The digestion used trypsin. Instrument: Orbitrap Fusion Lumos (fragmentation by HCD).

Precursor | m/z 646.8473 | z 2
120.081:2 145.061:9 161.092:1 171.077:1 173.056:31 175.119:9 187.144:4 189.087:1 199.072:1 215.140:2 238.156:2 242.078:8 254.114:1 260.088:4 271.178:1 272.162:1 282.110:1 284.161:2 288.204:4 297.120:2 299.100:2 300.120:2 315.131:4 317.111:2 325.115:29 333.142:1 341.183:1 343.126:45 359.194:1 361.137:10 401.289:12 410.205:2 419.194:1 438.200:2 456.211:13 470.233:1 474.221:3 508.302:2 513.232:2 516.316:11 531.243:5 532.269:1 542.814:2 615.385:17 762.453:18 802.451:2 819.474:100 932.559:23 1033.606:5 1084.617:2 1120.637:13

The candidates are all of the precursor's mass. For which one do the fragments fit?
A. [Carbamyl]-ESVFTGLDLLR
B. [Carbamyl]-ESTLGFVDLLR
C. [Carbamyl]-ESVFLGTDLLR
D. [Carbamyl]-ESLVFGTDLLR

Best fit: B
Count of matched b and y ions: 8 for A, 15 for B, 8 for C and 8 for D.

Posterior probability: 0.90
Identified fragments: [(120.081, "immonium F"), (145.061, "a1"), (161.092, "int(ST-CO)"), (171.077, "int(ST-H2O)"), (173.056, "b1"), (175.119, "y1"), (187.144, "int(TL-CO)"), (189.087, "int(ST)"), (215.140, "int(TL)"), (242.078, "b2-H2O"), (260.088, "b2"), (271.178, "y2-NH3"), (272.162, "int(TLG)"), (288.204, "y2"), (333.142, "a3"), (343.126, "b3-H2O"), (359.194, "int(STLG)"), (361.137, "b3"), (401.289, "y3"), (419.194, "int(GFVD)"), (456.211, "b4-H2O"), (474.221, "b4"), (508.302, "y9-H2O^2+"), (513.232, "b5-H2O"), (516.316, "y4"), (531.243, "b5"), (615.385, "y5"), (762.453, "y6"), (802.451, "y7-NH3"), (819.474, "y7"), (932.559, "y8"), (1033.606, "y9"), (1120.637, "y10")]